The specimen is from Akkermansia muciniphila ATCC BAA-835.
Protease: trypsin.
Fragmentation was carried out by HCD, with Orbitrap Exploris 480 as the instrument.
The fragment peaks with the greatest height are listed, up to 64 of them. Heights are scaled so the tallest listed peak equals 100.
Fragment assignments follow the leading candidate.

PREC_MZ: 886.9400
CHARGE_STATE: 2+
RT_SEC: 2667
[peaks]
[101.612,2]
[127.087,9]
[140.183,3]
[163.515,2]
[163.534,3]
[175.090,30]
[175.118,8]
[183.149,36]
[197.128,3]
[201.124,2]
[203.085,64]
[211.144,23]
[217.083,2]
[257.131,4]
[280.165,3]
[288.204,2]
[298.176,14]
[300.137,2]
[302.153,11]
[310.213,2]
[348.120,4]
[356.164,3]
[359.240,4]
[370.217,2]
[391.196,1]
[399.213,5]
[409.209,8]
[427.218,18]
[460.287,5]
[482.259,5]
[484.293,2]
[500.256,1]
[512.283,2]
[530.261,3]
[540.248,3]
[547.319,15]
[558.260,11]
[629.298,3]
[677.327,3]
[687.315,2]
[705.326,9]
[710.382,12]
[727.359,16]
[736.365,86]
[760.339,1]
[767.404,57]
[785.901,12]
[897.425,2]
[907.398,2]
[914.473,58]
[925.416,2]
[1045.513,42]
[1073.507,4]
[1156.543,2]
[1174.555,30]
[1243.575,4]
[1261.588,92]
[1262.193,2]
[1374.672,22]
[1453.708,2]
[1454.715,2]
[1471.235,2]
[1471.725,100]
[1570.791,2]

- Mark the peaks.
  175.118: y1 +R
288.204: y2 +I
359.240: y3 +A
460.287: y4 +T
547.319: y5 +S
710.382: y6 +Y
767.404: y7 +G
914.473: y8 +F
1045.513: y9 +M
1174.555: y10 +E
1261.588: y11 +S
1374.672: y12 +L
1471.725: y13 +P
736.365: y13 2+
1570.791: y14 +V
785.901: y14 2+
203.085: b2 +AM
302.153: b3 +V
1156.543: y10-H2O
1243.575: y11-H2O
1453.708: y13-H2O
727.359: y13-H2O 2+
175.090: a2
183.149: int(PL-CO)
197.128: int(VP)
201.124: int(LS)
211.144: int(PL)
217.083: int(SE)
280.165: int(PLS-H2O)
298.176: int(PLS)
310.213: int(VPL)
348.120: int(SEM)
427.218: int(PLSE)
558.260: int(PLSEM)
705.326: int(PLSEMF)
1454.715: y13-H2O M+1

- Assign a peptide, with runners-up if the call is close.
  #1 AMVPLSEMFGYSTAIR	0.99

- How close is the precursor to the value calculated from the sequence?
  The mass error is +1.0 ppm, as the calculated m/z is 886.9391.